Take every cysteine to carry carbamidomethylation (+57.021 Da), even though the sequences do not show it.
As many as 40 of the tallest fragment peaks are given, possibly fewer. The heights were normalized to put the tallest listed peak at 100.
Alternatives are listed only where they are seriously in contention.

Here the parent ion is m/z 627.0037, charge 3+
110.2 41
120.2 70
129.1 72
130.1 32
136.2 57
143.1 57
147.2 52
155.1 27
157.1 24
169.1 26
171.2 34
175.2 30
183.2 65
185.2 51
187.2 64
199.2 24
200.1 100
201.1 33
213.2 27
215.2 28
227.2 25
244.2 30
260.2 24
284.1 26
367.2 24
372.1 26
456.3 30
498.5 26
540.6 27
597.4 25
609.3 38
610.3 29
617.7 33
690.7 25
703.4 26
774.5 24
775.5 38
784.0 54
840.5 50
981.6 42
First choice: AQLGENADVGAHLTELLK
Match confidence: 90%
Calculated monoisotopic mass: 1877.9847 Da
Precursor mass error: +2.4 ppm
Intensity explained: 37%
Cleavages seen: 8 of 17
Precursor neutral mass: 1877.989 Da
Order not shown by the fragments: A1-Q2, G4-E5, N6-D8, G10-E15
Annotated peaks:
ion	m/z
y1	147.2
y2	260.2
y3^2	187.2
y9	981.6
y10^2	540.6
y13^2	690.7
y15^2	784.0
y16^2	840.5
b2	200.1
b3^2	157.1
y1-18	129.1
Imm-H	110.2

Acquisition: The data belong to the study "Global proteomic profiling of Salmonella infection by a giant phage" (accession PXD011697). The sample originates from Salmonella phage SPN3US. Proteins were subjected to digestion with trypsin. Source instrument: Orbitrap Fusion Lumos. Fragment tolerance: 0.5 m/z.